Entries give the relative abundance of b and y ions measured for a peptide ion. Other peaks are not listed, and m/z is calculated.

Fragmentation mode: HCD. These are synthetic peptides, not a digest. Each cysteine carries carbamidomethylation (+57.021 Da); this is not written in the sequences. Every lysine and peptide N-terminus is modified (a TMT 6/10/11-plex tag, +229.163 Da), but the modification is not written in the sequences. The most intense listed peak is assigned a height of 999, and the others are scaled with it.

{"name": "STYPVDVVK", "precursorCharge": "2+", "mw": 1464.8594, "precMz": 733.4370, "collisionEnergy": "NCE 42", "msms": [[317.202,639,"b1"],[376.276,869,"y1"],[418.250,999,"b2"],[475.344,440,"y2"],[574.413,529,"y3"],[581.313,669,"b3"],[678.366,50,"b4"],[689.440,240,"y4"],[777.434,80,"b5"],[788.508,70,"y5"],[885.561,380,"y6"],[892.461,539,"b6"],[991.530,90,"b7"],[1048.624,40,"y7"],[1090.598,40,"b8"],[1149.672,30,"y8"]]}

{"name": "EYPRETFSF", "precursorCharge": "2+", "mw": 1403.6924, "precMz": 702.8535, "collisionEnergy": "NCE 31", "msms": [[166.086,330,"y1"],[253.118,619,"y2"],[359.213,919,"b1"],[388.219,330,"b4^2"],[400.187,80,"y3"],[452.740,210,"b5^2"],[503.264,160,"b6^2"],[522.276,999,"b2"],[576.798,200,"b7^2"],[619.329,90,"b3"],[620.314,629,"b8^2"],[883.431,649,"y7"],[1046.494,889,"y8"]]}

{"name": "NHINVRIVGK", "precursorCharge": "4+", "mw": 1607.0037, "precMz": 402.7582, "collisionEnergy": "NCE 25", "msms": [[241.140,140,"b2^2"],[297.682,50,"b3^2"],[321.861,20,"b6^3"],[344.213,100,"b1"],[354.703,40,"b4^2"],[376.276,70,"y1"],[376.587,30,"y8^3"],[392.579,20,"b8^3"],[401.279,20,"y5^2"],[422.273,10,"y9^3"],[433.297,110,"y2"],[450.813,110,"y6^2"],[481.272,440,"b2"],[507.835,999,"y7^2"],[532.366,20,"y3"],[564.377,240,"y8^2"],[645.450,20,"y4"]]}

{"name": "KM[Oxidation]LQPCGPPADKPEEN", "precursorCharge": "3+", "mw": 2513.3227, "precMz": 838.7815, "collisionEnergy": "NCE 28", "msms": [[294.218,14,"b1^2"],[367.735,28,"b2^2"],[424.277,70,"b3^2"],[488.199,127,"y4"],[488.307,999,"b4^2"],[536.833,56,"b5^2"],[564.790,42,"y8^2"],[587.428,42,"b1"],[613.317,394,"y9^2"],[616.848,310,"b6^2"],[641.827,113,"y10^2"],[645.359,450,"b7^2"],[693.886,113,"b8^2"],[721.843,14,"y11^2"],[770.369,689,"y12^2"],[777.930,70,"b10^2"],[835.444,464,"b11^2"],[845.457,408,"y5"],[847.548,42,"b3"],[960.484,84,"y6"],[975.606,310,"b4"],[1014.073,98,"b12^2"],[1128.573,127,"y8"],[1225.626,155,"y9"],[1232.690,28,"b6"],[1282.648,113,"y10"],[1289.711,84,"b7"],[1539.731,155,"y12"]]}

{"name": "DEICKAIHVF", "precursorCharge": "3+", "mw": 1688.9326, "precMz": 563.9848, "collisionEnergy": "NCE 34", "msms": [[166.086,30,"y1"],[265.155,50,"y2"],[345.197,20,"b1"],[402.214,50,"y3"],[474.240,60,"b2"],[515.298,30,"y4"],[552.315,30,"y7^2"],[552.810,270,"b5^2"],[587.324,30,"b3"],[588.328,829,"b6^2"],[644.870,999,"b7^2"],[713.400,120,"b8^2"]]}

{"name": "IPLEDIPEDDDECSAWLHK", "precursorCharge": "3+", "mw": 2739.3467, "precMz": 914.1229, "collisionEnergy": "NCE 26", "msms": [[257.171,190,"y2^2"],[313.713,100,"y3^2"],[343.254,859,"b1"],[376.276,420,"y1"],[406.753,200,"y4^2"],[442.271,80,"y5^2"],[485.787,80,"y6^2"],[513.335,769,"y2"],[553.391,50,"b3"],[565.803,110,"y7^2"],[626.419,370,"y3"],[630.324,170,"y8^2"],[682.434,60,"b4"],[687.837,140,"y9^2"],[745.351,140,"y10^2"],[797.461,440,"b5"],[802.864,90,"y11^2"],[812.498,300,"y4"],[883.535,130,"y5"],[910.545,999,"b6"],[915.912,599,"y13^2"],[970.567,130,"y6"],[972.454,300,"y14^2"],[1029.967,50,"y15^2"],[1094.489,30,"y16^2"],[1130.598,80,"y7"],[1136.640,60,"b8"],[1183.046,120,"b18^2"],[1199.557,749,"y18^2"],[1251.667,50,"b9"],[1259.640,40,"y8"],[1366.694,70,"b10"],[1481.721,90,"b11"],[1610.763,80,"b12"],[1830.817,50,"y13"],[1928.863,30,"b15"]]}

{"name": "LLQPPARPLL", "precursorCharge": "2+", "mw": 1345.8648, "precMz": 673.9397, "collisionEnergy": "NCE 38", "msms": [[245.186,40,"y2"],[342.239,150,"y3"],[343.254,779,"b1"],[382.245,20,"y7^2"],[456.338,609,"b2"],[498.340,30,"y4"],[503.324,430,"b7^2"],[551.850,20,"b8^2"],[569.377,20,"y5"],[584.397,999,"b3"],[608.392,60,"b9^2"],[666.430,110,"y6"],[681.450,30,"b4"],[763.482,629,"y7"],[849.540,40,"b6"],[891.541,160,"y8"],[1004.625,230,"y9"],[1005.641,170,"b7"]]}

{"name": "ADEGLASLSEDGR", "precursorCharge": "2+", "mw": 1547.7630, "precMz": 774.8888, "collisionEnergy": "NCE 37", "msms": [[175.119,130,"y1"],[232.140,999,"y2"],[301.207,120,"b1"],[347.167,120,"y3"],[416.234,360,"b2"],[476.210,20,"y4"],[545.277,120,"b3"],[563.242,50,"y5"],[602.298,210,"b4"],[676.326,40,"y6"],[715.382,250,"b5"],[763.358,50,"y7"],[786.419,210,"b6"],[834.395,70,"y8"],[873.452,190,"b7"],[947.479,30,"y9"],[986.536,70,"b8"],[1004.501,160,"y10"],[1073.568,40,"b9"],[1133.543,230,"y11"],[1202.610,20,"b10"],[1248.570,80,"y12"],[1317.637,110,"b11"]]}

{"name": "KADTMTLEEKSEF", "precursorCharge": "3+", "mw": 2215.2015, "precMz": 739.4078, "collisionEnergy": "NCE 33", "msms": [[166.086,8,"y1"],[294.218,20,"b1^2"],[329.736,12,"b2^2"],[387.250,404,"b3^2"],[437.774,89,"b4^2"],[503.294,105,"b5^2"],[553.818,150,"b6^2"],[587.428,12,"b1"],[610.360,73,"b7^2"],[674.881,89,"b8^2"],[739.402,999,"b9^2"],[773.492,28,"b3"],[868.461,57,"y5"],[874.540,12,"b4"],[918.031,4,"b10^2"],[997.504,57,"y6"],[1005.580,12,"b5"],[1106.628,8,"b6"],[1110.588,32,"y7"],[1211.636,28,"y8"],[1219.712,4,"b7"],[1342.676,8,"y9"],[1348.755,8,"b8"],[1443.724,24,"y10"],[1477.797,4,"b9"]]}

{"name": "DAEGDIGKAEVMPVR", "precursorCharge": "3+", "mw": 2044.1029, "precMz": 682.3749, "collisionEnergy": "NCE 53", "msms": [[175.119,939,"y1"],[186.124,60,"y3^2"],[274.187,50,"y2"],[345.197,999,"b1"],[371.240,300,"y3"],[416.234,320,"b2"],[502.281,90,"y4"],[545.277,270,"b3"],[601.349,120,"y5"],[602.298,150,"b4"],[622.848,130,"b8^2"],[658.367,50,"b9^2"],[717.325,789,"b5"],[722.888,50,"b10^2"],[801.429,50,"y7"],[830.409,70,"b6"],[887.431,70,"b7"]]}

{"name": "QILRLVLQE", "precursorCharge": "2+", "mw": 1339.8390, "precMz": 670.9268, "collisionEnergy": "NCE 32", "msms": [[148.060,22,"y1"],[276.119,154,"y2"],[358.229,241,"b1"],[370.753,132,"b4^2"],[389.203,88,"y3"],[427.295,33,"b5^2"],[471.313,154,"b2"],[476.829,198,"b6^2"],[533.371,263,"b7^2"],[584.397,110,"b3"],[597.400,999,"b8^2"],[740.498,44,"b4"],[757.457,88,"y6"],[853.582,33,"b5"],[870.541,176,"y7"],[952.651,154,"b6"],[983.625,362,"y8"],[1065.735,209,"b7"]]}

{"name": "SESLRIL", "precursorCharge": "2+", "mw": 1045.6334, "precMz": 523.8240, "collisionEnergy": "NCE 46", "msms": [[132.102,70,"y1"],[245.186,60,"y2"],[317.202,160,"b1"],[401.287,70,"y3"],[401.735,210,"b5^2"],[446.245,490,"b2"],[458.277,20,"b6^2"],[514.371,50,"y4"],[533.277,999,"b3"],[601.403,160,"y5"],[646.361,280,"b4"],[730.446,70,"y6"]]}